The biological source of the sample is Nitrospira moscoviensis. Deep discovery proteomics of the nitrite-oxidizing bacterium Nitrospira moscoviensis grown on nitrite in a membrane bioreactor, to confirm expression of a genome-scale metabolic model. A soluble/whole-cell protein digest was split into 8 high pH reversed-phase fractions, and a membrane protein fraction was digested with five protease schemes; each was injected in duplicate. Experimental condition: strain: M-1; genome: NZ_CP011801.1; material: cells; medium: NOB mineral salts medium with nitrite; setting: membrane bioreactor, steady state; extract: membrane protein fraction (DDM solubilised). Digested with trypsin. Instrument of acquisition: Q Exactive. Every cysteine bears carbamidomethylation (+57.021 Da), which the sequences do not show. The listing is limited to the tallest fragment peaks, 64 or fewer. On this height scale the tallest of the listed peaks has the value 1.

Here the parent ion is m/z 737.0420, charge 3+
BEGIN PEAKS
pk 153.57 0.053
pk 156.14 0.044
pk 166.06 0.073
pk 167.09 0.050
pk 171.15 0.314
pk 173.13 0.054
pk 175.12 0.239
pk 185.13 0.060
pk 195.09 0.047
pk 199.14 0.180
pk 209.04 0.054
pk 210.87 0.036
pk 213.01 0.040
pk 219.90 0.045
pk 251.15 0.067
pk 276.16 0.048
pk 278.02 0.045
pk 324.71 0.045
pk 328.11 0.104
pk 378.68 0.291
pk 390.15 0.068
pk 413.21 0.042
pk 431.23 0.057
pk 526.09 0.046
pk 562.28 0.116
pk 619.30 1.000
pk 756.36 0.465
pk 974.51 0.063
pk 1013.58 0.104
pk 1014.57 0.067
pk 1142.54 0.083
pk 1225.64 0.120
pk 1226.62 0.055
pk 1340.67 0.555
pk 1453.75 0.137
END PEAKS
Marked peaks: 175.12 is y1 +R; 431.23 is y4 +NAA; 562.28 is y5 +M; 619.30 is y6 +G; 756.36 is y7 +H; 378.68 is y7++; 199.14 is b2 +VV; 1225.64 is b11; 1340.67 is b12 +D; 1453.75 is b13 +I; 171.15 is a2; 167.09 is int HG-CO; 195.09 is int HG; 251.15 is int IH; 328.11 is int PDD
ID: VVLVREETSPDDIHGMNAAR
ID confidence: very likely
Molecular formula: C92H153N29O32S
Calculated mass: 2208.0957 Da
Precursor error: +3.8 ppm
Intensity explained: 77%
Bond coverage: 8 of 19
Protein match: Pyruvate, phosphate dikinase (ppdK, A0A0K2GF53)
Measured neutral mass: 2208.104 Da
Residues whose order the peaks leave open: L3-D11, N17-A19